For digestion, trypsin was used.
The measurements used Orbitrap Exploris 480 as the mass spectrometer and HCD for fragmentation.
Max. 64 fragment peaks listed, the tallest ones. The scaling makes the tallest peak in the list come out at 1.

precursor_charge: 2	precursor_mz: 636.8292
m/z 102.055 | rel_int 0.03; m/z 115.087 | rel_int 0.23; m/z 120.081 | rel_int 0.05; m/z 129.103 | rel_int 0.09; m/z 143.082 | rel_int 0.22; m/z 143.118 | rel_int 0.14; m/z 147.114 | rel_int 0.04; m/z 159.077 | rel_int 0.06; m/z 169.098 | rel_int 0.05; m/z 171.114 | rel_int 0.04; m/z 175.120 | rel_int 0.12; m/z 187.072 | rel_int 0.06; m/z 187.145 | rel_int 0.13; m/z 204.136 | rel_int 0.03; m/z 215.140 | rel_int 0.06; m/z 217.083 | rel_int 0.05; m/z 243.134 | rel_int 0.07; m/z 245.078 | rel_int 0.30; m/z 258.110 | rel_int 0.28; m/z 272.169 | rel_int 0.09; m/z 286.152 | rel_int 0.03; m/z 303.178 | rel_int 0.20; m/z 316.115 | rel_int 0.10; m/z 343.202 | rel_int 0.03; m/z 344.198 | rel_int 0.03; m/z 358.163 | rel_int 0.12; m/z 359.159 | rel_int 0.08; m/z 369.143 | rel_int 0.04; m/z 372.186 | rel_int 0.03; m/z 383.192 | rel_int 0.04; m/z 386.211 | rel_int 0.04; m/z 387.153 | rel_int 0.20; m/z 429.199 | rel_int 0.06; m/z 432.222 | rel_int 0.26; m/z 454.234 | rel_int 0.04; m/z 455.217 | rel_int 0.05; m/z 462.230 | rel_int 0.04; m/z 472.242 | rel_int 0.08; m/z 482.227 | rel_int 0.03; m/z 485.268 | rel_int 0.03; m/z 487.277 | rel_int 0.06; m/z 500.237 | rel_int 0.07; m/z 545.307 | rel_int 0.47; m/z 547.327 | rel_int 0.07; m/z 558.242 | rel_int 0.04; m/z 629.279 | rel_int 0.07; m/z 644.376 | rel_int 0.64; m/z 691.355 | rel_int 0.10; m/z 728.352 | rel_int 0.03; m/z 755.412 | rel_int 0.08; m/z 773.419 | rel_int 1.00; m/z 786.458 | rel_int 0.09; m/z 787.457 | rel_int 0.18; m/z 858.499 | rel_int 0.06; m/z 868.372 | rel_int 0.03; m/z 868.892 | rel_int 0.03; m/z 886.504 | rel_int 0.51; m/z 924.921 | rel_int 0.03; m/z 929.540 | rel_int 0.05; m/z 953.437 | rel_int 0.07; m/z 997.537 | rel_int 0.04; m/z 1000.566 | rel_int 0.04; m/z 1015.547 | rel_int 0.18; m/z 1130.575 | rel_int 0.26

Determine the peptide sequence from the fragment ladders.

The precursor's neutral mass is 1271.644 Da, given m/z 636.8292 and charge 2+.

From the C-terminus, the y series, with water plus one proton (19.018) as its origin:
y1 175.120: +156.102 = R
y2 303.178: +128.058 = Q
y3 432.222: +129.044 = E
y4 545.307: +113.085 = L/I
y5 644.376: +99.069 = V
y6 773.419: +129.043 = E
y7 886.504: +113.085 = L/I
y8 1015.547: +129.043 = E
y9 1130.575: +115.028 = D
End of the y ladder to MH+: 142.08 = perhaps A + A

Reading the b ions from the N-terminus, with a proton (1.007) as the start:
b2 143.082: +142.075 = perhaps A + A
b3 258.110: +115.028 = D
b4 387.153: +129.043 = E
b5 500.237: +113.084 = L/I
b6 629.279: +129.042 = E
b7 728.352: +99.073 = V

Putting the steps together: (142.075 Da)DELEVLEQR. This is not a full sequence. L is written for L/I.

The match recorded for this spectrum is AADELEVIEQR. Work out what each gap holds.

AA accounts for the 142.075 gap (calc. 142.074).
Its calculated mass is 1271.636 Da, and the precursor gives 1271.644.

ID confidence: 99%
Labelled peaks:
773.42 y6
644.38 y5
886.50 y7
545.31 y4
245.08 int DE
258.11 b3
1130.58 y9
432.22 y3
115.09 a2
143.08 b2
387.15 b4
303.18 y2
1015.55 y8
358.16 int DEL
175.12 y1
316.12 int ADE
359.16 a4
472.24 a5
755.41 y6-H2O
629.28 b6
243.13 int EL
500.24 b5
159.08 int AD-CO
215.14 int EL-CO
187.07 int AD
429.20 int ADEL
217.08 int DE-CO
369.14 b4-H2O
997.54 y8-H2O
728.35 b7
102.06 imm E
286.15 y2-NH3
482.23 b5-H2O